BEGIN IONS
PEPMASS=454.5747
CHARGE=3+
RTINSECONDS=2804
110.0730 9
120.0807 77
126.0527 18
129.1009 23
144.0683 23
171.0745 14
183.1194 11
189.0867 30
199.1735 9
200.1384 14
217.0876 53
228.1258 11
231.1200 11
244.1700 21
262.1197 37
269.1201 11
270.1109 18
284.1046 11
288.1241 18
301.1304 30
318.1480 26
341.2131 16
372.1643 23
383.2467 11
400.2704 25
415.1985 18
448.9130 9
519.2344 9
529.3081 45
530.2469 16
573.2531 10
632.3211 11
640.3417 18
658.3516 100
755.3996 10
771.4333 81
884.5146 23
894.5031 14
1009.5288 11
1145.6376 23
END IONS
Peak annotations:
ion	m/z
y2 +PK	244.1700
y3 +R	400.2704
y4 +Q[Deamidated]	529.3081
y5 +E	658.3516
y6 +L	771.4333
y7 +L	884.5146
y9 +FN	1145.6376
y1-H2O	129.1009
y3-NH3	383.2467
y5-H2O	640.3417
a2	189.0867
int FN	262.1197
immonium F	120.0807
Putative peptide: DTFNLLEQ[Deamidated]RPK (0.98)
Modifications: deamidation on Q8; Molecular formula: C60H96N16O20; Calculated mass: 1360.6987 Da; Matched intensity: 54%; Bonds covered: 7 of 10; Observed mass: 1360.702 Da

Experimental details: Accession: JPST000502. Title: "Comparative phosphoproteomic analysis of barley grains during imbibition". Sample details: organism: Hordeum vulgare; strain: Golden Promise; material: embryo; extract: phosphopeptide enrichment (HAMMOC, titania). Enzyme used for proteolysis: trypsin. Source instrument: TripleTOF 5600.